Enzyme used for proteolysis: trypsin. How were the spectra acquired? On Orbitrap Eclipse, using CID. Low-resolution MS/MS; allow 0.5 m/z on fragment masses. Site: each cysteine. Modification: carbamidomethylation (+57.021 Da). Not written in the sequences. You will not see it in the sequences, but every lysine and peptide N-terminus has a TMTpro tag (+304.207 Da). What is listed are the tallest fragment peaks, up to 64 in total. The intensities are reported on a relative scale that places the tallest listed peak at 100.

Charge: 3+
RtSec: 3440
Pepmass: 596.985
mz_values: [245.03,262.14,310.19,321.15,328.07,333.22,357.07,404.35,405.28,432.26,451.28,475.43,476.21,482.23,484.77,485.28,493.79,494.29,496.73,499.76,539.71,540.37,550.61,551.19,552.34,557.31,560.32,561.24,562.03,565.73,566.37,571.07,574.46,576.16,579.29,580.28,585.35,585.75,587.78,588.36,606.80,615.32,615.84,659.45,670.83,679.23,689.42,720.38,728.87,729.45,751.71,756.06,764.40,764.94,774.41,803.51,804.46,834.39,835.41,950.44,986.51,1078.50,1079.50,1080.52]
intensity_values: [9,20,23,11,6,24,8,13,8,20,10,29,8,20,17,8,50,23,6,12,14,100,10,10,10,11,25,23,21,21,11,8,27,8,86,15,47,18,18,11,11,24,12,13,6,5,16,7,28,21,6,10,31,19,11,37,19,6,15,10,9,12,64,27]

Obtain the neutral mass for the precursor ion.
1787.933 Da, which is the difference m/z − 1.00728 multiplied by 3.

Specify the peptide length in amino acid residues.
14 residues.

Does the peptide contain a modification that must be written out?
No modification to report.

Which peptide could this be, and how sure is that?
GIVDNPDDVQVASR - 0.99

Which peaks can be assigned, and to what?
* 262.14 = y2
* 333.22 = y3
* 432.26 = y4
* 560.32 = y5
* 659.45 = y6
* 774.41 = y7
* 986.51 = y9
* 493.79 = y9++
* 475.43 = b2
* 574.46 = b3
* 689.42 = b4
* 803.51 = b5
* 565.73 = b8++
* 615.32 = b9++
* 679.23 = b10++
* 728.87 = b11++
* 764.40 = b12++
* 804.46 = b5 iso1